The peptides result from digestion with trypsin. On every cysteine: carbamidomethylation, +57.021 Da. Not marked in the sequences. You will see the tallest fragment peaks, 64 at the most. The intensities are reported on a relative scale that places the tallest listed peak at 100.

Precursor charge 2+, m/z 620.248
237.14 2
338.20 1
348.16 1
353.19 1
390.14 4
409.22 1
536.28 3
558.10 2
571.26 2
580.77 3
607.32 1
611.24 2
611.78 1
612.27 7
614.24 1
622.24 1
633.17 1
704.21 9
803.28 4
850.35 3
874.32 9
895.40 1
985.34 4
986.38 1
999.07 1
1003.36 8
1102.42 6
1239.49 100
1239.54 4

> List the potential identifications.
HVEAVAY(ph)Y(ph)K (prob. 0.99)

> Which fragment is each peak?
237.14 b2, 348.16 b3-H2O, 390.14 y2, 536.28 b5, 558.10 int(AY(ph)Y(ph)), 571.26 precursor-H3PO4++, 607.32 b6, 611.24 precursor-H2O++, 633.17 y3, 704.21 y4, 803.28 y5, 850.35 b7, 874.32 y6, 985.34 y7-H2O, 1003.36 y7, 1102.42 y8, 1239.49 precursor

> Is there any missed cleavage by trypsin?
No missed cleavages.